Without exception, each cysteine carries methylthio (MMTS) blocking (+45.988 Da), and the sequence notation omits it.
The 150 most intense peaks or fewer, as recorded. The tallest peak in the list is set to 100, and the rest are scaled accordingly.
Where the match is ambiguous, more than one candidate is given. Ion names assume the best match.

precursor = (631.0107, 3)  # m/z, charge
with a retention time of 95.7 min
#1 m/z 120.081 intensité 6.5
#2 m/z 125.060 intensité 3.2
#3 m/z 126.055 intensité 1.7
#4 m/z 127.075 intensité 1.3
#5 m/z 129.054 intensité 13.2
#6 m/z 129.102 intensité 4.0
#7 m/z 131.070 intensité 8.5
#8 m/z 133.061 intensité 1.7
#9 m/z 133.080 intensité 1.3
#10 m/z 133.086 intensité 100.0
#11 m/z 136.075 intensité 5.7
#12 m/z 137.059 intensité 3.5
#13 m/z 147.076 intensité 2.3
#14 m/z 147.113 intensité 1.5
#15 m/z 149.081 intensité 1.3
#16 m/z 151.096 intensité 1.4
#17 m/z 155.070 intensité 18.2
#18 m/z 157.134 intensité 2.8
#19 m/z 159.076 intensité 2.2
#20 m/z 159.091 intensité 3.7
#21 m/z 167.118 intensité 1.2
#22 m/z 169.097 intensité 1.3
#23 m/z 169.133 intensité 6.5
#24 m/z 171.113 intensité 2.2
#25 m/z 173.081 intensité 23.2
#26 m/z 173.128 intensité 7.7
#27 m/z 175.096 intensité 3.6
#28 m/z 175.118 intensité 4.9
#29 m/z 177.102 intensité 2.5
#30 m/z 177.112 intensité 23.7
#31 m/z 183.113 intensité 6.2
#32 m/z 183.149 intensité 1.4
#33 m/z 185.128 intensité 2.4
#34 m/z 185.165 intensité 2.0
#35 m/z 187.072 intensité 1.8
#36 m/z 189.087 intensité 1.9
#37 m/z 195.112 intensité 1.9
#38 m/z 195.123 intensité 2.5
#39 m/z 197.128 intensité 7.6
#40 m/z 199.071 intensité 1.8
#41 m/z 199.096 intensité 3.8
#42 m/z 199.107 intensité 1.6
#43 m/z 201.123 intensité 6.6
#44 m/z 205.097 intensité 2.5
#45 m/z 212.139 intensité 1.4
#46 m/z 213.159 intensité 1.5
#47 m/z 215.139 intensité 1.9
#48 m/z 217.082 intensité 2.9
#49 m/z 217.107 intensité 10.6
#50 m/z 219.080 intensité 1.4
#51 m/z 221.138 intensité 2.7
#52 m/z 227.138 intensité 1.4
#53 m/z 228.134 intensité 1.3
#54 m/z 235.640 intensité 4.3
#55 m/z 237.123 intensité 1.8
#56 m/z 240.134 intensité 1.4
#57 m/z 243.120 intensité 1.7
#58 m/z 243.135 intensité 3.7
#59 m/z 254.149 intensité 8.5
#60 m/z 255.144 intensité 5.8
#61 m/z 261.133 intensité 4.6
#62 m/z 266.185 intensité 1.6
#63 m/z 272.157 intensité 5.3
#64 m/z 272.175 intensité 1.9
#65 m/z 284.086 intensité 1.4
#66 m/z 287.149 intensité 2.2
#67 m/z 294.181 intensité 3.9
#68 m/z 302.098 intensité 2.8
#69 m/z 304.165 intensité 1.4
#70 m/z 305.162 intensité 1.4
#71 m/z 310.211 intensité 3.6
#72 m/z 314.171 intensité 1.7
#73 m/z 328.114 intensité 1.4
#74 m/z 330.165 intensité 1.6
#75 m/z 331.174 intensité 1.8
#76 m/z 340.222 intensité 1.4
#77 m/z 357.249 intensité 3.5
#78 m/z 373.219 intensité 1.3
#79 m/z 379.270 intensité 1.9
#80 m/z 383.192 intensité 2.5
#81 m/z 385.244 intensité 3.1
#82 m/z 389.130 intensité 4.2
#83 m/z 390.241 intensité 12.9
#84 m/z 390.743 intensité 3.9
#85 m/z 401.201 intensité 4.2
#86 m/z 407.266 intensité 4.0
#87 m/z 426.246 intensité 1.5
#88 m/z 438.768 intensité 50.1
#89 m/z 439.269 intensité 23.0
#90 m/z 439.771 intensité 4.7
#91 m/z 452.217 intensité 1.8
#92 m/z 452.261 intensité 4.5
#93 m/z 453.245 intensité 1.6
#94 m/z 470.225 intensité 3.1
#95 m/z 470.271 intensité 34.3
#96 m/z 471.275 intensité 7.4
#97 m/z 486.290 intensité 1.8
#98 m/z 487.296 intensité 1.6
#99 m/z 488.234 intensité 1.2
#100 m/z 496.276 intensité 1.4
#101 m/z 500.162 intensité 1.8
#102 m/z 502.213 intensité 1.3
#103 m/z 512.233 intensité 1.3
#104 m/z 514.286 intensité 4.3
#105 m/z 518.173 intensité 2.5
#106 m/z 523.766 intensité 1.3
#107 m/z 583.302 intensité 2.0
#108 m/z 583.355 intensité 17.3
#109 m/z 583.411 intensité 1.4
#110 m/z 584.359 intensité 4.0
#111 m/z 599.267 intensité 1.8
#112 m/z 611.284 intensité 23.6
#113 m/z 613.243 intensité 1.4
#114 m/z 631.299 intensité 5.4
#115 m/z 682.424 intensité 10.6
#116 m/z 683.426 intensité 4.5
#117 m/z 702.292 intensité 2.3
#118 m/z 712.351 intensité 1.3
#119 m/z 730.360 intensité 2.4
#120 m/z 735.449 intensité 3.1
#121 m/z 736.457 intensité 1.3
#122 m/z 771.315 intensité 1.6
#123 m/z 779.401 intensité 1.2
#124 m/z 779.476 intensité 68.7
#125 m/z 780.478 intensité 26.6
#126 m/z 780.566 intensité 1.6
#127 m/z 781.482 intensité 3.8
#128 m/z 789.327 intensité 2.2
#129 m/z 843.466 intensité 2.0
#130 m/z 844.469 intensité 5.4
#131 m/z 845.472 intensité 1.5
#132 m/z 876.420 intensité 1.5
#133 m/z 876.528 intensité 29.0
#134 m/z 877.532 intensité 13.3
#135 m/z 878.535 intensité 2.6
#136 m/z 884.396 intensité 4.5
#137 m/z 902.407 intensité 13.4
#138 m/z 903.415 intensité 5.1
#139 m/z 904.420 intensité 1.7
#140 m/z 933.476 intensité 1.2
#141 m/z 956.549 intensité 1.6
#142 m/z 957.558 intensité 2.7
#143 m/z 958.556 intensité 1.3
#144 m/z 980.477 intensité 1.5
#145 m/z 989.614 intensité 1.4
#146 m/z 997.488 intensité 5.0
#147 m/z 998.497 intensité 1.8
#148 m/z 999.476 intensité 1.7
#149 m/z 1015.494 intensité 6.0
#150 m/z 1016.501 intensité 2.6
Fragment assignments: 157.134 is AL-CO internal | 159.076 is SA internal | 167.118 is PP-CO internal | 169.133 is PV-CO internal | 171.113 is PT-CO internal | 173.128 is a2 | 175.118 is y1 | 183.113 is b2-H2O | 185.128 is AL internal | 185.165 is VL-CO internal | 187.072 is EG internal | 189.087 is ES-CO internal | 195.112 is PP internal | 197.128 is PV internal | 199.071 is ES-H2O internal | 199.107 is PT internal | 201.123 is b2 | 213.159 is VL internal | 215.139 is LE-CO internal | 217.082 is ES internal | 235.640 is y4²⁺ | 243.135 is LE internal | 254.149 is b3-H2O | 255.144 is y2-NH3 | 272.157 is b3 | 284.086 is EGD-H2O internal | 294.181 is PPV internal | 302.098 is EGD internal | 310.211 is PVL internal | 314.171 is ALE internal | 330.165 is LES internal | 357.249 is a4 | 373.219 is y3 | 383.192 is GDLP internal | 385.244 is b4 | 389.130 is SEGD internal | 390.241 is y7²⁺ | 390.743 is y7²⁺ isotope | 401.201 is SALE internal | 407.266 is LPPV internal | 438.768 is y8²⁺ | 439.269 is y8²⁺ isotope | 439.771 is y8²⁺ 2nd isotope | 452.261 is y4-H2O | 453.245 is y4-NH3 | 470.271 is y4 | 471.275 is y4 isotope | 486.290 is a5 | 496.276 is b5-H2O | 514.286 is b5 | 583.302 is b6-H2O | 583.355 is y5 | 584.359 is y5 isotope | 682.424 is y6 | 683.426 is y6 isotope | 712.351 is b7-H2O | 730.360 is b7 | 779.476 is y7 | 780.478 is y7 isotope | 781.482 is y7 2nd isotope | 876.528 is y8 | 877.532 is y8 isotope | 878.535 is y8 2nd isotope | 884.396 is b9-H2O | 902.407 is b9 | 903.415 is b9 isotope | 904.420 is b9 2nd isotope | 989.614 is y9 | 997.488 is b10-H2O | 998.497 is b10-H2O isotope | 1015.494 is b10 | 1016.501 is b10 isotope
Candidate: LSALESEGDLPPVLPTPR [99%]
Calculated mass: 1890.0098 Da
Protein match: Uncharacterized protein (AXG93_1823s1020, A0A176VWK6)
Protein positions: 1548-1565
Order not shown by the fragments: L1-S2, S6-E7, G8-D9, T16-P17

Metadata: The origin of the sample is Marchantia polymorpha. Enzyme used for proteolysis: trypsin. Fragmentation was carried out by HCD, with Orbitrap Exploris 480 as the instrument.